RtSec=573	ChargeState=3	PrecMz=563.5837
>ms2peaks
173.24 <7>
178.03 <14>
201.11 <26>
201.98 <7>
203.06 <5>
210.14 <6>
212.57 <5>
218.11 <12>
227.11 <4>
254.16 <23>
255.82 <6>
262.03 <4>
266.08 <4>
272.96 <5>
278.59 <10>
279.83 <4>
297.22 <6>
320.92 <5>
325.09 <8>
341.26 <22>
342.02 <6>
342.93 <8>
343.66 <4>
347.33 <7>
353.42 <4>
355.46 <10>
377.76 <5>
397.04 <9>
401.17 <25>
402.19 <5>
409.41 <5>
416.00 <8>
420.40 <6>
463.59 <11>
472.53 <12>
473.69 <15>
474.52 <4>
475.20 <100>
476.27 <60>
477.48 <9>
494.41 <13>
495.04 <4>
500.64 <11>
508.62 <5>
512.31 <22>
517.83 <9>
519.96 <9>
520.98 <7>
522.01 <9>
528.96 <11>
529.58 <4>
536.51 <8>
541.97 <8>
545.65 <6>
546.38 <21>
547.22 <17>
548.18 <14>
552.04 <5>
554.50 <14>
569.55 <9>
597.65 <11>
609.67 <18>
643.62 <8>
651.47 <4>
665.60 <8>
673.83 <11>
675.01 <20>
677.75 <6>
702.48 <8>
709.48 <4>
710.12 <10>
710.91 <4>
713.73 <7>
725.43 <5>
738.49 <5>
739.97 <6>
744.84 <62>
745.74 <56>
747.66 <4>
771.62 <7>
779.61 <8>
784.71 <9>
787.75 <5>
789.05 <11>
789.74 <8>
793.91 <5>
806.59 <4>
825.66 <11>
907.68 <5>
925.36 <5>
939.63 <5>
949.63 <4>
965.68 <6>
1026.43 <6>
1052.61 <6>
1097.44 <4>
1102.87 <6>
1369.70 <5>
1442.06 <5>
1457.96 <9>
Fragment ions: 218.11 [y2+], 651.47 [y7+], 494.41 [y11++], 609.67 [y13++], 673.83 [y14++], 709.48 [y15++], 744.84 [y16++], 201.11 [b2+], 702.48 [b7+], 519.96 [b11++], 546.38 [y6-H2O+], 325.09 [b4-H2O+], 475.20 [b10-H2O++], 554.50 [b12-H2O++], 173.24 [a2+], 254.16 [b3-H2O+ or y5++]
Plausible peptides: {"LSAAEDDAHGASGSSDAK": 0.99}
PTMs: none; Calculated mass: 1687.7285 Da; Precursor mass error: +0.4 ppm; Matched intensity: 31%; Bonds covered: 7 of 17; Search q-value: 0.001; Source protein: YncI copper-binding domain-containing protein (SLIV_18485, A0ABM5R2R8); Precursor neutral mass: 1687.729 Da

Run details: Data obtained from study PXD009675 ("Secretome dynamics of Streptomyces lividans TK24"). Sample source (organism): Streptomyces lividans TK24. The sample: strain: TK24; material: culture supernatant (secretome); medium: minimal medium; time: late-log exponential phase; method: in-solution digestion. The proteins were cleaved with trypsin. Fragmented using CID. Fragments were measured at unit resolution, so match them within 0.5 m/z.